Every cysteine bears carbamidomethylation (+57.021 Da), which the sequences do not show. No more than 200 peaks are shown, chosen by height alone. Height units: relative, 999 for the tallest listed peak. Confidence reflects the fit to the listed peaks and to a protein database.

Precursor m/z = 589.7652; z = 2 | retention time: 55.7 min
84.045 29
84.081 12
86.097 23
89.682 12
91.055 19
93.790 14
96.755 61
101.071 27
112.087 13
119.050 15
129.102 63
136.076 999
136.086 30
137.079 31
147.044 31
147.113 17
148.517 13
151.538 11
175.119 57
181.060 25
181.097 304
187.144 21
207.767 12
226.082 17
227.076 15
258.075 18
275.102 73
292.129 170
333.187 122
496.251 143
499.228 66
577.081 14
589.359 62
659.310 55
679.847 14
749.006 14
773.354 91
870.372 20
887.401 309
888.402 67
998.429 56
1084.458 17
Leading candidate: YQNNYYGTR, 0.99
Mods: none
Elemental formula: C52H71N15O17
Calculated monoisotopic mass: 1177.5152 Da
Precursor mass error: +0.5 ppm
Share of listed intensity explained: 73%
Cleavages seen: 6 of 8
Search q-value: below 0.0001
Protein: MAGUK p55 subfamily member 2 (TRIADDRAFT_63748, B3RRY4)
Fragment ions: 84.05 [immonium Q-17] | 101.07 [immonium Q] | 112.09 [immonium R-17] | 136.08 [immonium Y] | 137.08 [immonium Y M+1] | 175.12 [y1] | 275.10 [b2-17] | 292.13 [b2] | 333.19 [y3] | 496.25 [y4] | 499.23 [y8-18^2] | 659.31 [y5] | 773.35 [y6] | 870.37 [y7-17] | 887.40 [y7] | 888.40 [y7 M+1] | 998.43 [y8-17]

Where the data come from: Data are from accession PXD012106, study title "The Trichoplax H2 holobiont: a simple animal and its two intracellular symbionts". Sample species: Trichoplax sp. H2. Conditions of this sample: material: whole animals. The protein sample was treated with trypsin for digestion. Mass spectrometer: Q Exactive. Fragmentation method: HCD.